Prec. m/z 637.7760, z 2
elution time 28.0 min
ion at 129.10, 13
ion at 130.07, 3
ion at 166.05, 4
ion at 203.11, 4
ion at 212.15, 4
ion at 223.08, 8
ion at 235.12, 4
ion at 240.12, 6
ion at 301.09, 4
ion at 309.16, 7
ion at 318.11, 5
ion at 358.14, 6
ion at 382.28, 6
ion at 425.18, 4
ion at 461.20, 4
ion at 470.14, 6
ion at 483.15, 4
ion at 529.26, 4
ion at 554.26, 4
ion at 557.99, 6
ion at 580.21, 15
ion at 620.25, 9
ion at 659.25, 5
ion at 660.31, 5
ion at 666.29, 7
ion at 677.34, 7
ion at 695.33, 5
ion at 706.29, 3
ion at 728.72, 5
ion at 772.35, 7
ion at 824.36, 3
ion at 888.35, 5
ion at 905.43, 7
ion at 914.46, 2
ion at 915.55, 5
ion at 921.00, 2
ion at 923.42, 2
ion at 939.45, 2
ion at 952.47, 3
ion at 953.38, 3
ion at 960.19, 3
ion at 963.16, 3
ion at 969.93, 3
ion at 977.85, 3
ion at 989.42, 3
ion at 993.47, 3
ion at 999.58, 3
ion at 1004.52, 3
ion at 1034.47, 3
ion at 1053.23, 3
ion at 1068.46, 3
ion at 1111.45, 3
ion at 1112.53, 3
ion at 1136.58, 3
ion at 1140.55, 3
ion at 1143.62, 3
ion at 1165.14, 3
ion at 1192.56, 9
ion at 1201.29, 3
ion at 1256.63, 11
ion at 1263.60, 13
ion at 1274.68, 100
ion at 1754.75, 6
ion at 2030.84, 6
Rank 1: EEKPPNPMEGM(ox), probability 85%; alternatively other, probability 15%
PTMs: oxidation on M11
Molecular formula: C52H83N13O20S2
Theoretical neutral mass: 1273.5319 Da
Backbone bonds with an ion: 6 of 10
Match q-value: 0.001
Protein's organism: Homo sapiens
Observed mass: 1273.537 Da
Residues whose order the peaks leave open: E1-K3, P4-N6
Peak assignments: 166.05 y1, 223.08 y2, 483.15 y4, 580.21 y5, 888.35 y8, 695.33 b6, 923.42 b8, 905.43 b8-18, 1034.47 b9-18

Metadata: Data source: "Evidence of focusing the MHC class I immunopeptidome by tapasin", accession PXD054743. The analysed material came from Homo sapiens. The study asks whether the peptide-editing chaperone tapasin focuses the MHC class I peptide repertoire toward high-affinity ligands. MHC class I peptides were eluted from 721.220 cells engineered to express tapasin and one of three closely related allomorphs: HLA-B*44:02 (tapasin dependent), HLA-B*44:05 (tapasin independent) or HLA-B*44:05 W147A (tapasin dependent). The peptides of each line were fractionated into pools and analysed by mass spectrometry. The peptides were measured without protease digestion. The experiment used TripleTOF 5600 as its mass spectrometer.